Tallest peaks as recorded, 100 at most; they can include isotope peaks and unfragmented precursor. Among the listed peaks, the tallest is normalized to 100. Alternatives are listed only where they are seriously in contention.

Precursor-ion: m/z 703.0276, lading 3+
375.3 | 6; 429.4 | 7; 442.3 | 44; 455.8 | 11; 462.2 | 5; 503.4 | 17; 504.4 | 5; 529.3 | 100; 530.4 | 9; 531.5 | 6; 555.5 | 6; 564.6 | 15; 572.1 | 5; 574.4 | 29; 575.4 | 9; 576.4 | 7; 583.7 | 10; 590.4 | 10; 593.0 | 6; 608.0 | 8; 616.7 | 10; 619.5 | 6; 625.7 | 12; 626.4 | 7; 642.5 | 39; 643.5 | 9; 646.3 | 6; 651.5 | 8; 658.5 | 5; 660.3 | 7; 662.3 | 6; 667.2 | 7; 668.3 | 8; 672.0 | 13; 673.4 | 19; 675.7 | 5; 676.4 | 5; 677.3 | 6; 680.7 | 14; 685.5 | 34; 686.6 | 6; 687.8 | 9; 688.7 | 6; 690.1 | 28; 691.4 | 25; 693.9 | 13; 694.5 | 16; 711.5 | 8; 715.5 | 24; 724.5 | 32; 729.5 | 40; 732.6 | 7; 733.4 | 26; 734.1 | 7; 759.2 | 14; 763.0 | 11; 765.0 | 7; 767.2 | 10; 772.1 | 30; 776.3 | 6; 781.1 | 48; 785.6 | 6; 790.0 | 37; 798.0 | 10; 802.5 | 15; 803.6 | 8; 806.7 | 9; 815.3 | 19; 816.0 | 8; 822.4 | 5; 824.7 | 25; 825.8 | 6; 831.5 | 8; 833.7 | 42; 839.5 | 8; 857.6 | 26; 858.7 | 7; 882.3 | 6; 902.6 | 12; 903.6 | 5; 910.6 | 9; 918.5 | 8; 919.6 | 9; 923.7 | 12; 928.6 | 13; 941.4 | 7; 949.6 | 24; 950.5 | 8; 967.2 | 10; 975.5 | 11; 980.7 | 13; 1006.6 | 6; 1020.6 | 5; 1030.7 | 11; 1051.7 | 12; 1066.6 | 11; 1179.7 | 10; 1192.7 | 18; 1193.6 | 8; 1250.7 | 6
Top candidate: AFDKGTTTEDIAQSISPGLR, probability 0.99
Modifications: none | Elemental formula: C90H147N25O33 | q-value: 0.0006 | Species: Staphylococcus aureus | Measured neutral mass: 2106.061 Da
Annotation: 529.3 is y5, 781.1 is b15-18^2, 442.3 is y4, 833.7 is b16^2, 729.5 is y7, 642.5 is y6, 790.0 is b15^2, 724.5 is b14-18^2, 690.1 is b13^2, 733.4 is b14^2, 857.6 is y8, 693.9 is y13^2, 928.6 is y9, 1066.6 is b10, 590.4 is b11^2, 967.2 is b19^2, 1179.7 is b11, 910.6 is b18^2 or y9-18, 530.4 is y5 isotope, 711.5 is y7-18, 839.5 is y8-18, 858.7 is y8 isotope, 1250.7 is b12, 462.2 is b4, 822.4 is b8

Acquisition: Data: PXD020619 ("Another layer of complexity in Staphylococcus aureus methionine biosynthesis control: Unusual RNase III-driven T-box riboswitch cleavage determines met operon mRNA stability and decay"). The sample was sourced from Staphylococcus aureus subsp. aureus str. Newman. Proteolysis was carried out with trypsin. Acquired with CID fragmentation. The fragment scans are low resolution (about ±0.5 m/z).